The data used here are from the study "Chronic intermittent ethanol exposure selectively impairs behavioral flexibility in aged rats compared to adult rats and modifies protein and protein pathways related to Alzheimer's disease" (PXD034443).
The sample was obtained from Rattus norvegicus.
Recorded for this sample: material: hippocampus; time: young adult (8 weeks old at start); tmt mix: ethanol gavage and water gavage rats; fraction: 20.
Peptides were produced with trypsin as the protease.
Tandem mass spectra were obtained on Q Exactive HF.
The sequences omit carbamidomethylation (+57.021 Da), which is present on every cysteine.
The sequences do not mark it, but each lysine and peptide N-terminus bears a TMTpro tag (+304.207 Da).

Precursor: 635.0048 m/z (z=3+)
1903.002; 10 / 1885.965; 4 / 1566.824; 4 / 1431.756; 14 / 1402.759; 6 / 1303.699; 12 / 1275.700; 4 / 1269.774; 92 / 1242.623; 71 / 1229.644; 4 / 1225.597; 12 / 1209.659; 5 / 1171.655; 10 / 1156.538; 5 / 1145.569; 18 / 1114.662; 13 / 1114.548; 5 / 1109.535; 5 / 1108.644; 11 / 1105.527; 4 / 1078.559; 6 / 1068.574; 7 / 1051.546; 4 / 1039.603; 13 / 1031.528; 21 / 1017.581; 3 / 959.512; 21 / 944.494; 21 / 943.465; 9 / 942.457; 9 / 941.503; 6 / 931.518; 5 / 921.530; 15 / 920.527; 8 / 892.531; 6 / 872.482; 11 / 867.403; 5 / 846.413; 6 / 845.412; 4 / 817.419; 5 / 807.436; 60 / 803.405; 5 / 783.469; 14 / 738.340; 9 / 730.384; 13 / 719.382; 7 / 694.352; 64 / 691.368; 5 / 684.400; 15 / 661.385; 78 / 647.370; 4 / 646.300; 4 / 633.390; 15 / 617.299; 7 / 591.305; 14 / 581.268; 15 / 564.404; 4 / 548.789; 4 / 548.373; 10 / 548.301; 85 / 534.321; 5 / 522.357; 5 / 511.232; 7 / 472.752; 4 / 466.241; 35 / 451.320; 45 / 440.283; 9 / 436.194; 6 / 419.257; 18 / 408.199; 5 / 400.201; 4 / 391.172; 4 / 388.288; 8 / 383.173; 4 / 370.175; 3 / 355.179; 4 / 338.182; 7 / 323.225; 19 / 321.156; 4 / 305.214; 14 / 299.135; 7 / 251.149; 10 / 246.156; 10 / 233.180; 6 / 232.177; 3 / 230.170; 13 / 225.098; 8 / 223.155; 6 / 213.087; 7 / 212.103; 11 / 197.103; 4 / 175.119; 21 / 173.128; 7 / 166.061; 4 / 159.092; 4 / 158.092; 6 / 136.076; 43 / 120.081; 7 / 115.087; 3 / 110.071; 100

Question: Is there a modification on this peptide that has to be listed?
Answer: None to report.

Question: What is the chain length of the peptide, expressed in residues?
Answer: Residue count: 13.

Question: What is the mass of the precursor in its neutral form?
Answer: 1901.993 Da, i.e. (m/z − 1.00728) × 3.

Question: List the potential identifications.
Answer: NEIPNSHILDQYR [very strong, 99%]

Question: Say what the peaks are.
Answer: 110.07 Imm-H; 136.08 Imm-Y; 158.09 y1-NH3+; 175.12 y1+; 197.10 int. SH-CO; 212.10 int. PN; 223.16 int. HI-CO; 225.10 int. SH; 251.15 int. HI; 299.14 int. PNS; 305.21 cleaved tag; 321.16 y2-NH3+; 338.18 y2+; 419.26 b1+; 436.19 int. PNSH; 466.24 y3+; 472.75 y7++; 548.30 b2+; 548.79 b7++; 581.27 y4+; 633.39 a3+; 661.39 b3+; 694.35 y5+; 719.38 b10++; 807.44 y6+; 872.48 b5+; 931.52 a6+; 941.50 b6-H2O+; 944.49 y7+; 959.51 b6+; 1031.53 y8+; 1078.56 b7-H2O+; 1145.57 y9+; 1209.66 b8+; 1225.60 y10-NH3+; 1242.62 y10+; 1903.00 prec+